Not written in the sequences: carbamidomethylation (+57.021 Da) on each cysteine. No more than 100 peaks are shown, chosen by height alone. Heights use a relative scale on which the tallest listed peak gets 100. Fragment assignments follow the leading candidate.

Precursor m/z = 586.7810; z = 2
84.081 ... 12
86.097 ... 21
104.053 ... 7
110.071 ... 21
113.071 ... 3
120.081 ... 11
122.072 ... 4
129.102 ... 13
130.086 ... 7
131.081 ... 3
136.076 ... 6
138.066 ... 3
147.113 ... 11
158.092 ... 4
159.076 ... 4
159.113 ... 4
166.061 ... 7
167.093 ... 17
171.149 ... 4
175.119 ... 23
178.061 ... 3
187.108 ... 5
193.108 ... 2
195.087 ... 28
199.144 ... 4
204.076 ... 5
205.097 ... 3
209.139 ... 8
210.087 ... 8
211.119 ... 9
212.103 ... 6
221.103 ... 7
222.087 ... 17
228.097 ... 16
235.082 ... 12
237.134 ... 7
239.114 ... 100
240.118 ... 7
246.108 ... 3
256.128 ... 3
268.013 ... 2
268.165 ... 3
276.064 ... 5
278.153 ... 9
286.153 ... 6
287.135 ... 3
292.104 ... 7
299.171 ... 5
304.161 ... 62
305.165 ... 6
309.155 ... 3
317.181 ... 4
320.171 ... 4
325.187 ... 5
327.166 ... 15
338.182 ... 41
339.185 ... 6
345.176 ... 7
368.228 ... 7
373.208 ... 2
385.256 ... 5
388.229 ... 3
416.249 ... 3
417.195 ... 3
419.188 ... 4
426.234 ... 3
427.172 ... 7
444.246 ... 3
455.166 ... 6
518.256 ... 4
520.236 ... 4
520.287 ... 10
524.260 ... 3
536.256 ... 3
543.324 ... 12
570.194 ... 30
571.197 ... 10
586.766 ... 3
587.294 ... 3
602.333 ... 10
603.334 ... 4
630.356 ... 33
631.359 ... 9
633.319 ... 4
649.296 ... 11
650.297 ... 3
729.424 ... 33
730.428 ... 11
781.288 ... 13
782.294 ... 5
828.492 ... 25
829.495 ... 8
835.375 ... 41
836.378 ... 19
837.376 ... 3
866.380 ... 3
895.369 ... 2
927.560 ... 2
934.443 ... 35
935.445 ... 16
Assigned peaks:
  175.119 y1
  304.161 y2
  419.188 y3
  518.256 y4
  649.296 y5
  835.375 y6
  934.443 y7
  536.256 y8 2+
  239.114 b2
  338.182 b3
  524.260 b4
  158.092 y1-NH3
  286.153 y2-H2O
  287.135 y2-NH3
  221.103 b2-H2O
  320.171 b3-H2O
  211.119 a2
  209.139 int HV-CO
  237.134 int HV
  417.195 int VWM
  104.053 Imm-M
  110.071 Imm-H
  240.118 b2 M+1
  305.165 y2 M+1
  339.185 b3 M+1
  650.297 y5 M+1
  836.378 y6 M+1
  837.376 y6 M+2
  935.445 y7 M+1
Likeliest peptide: THVWMVDER
ID confidence: very strong, 99%
Could also be: none in contention
Modifications: none
Chemical formula: C51H77N15O15S
Calculated mass: 1171.5444 Da
Bonds covered: 8 of 8
Protein's organism: Dicentrarchus labrax
Observed mass: 1171.547 Da
Another precursor seems to contribute: ASSVVVSGTPIR (2+), giving b2 159.076, b3 246.108, b4 345.176, y3 385.256, b5 444.246, y5 543.324, y6 630.356, y7 729.424, y8 828.492, y9 927.560

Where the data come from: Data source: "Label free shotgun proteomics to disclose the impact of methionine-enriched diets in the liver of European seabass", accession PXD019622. The biological source of the sample is Dicentrarchus labrax. Liver protein extracted in urea/thiourea/CHAPS, 2-D cleanup, SP3 preparation, Trypsin/LysC digestion; nanoLC on 50 cm C18 EASY-Spray column coupled to Q Exactive, positive DDA top-10 HCD; TOP3 precursor-intensity label-free quantification. Conditions of this sample: material: liver; time: 85 days of feeding. The digesting enzyme was trypsin. MS instrument: Q Exactive.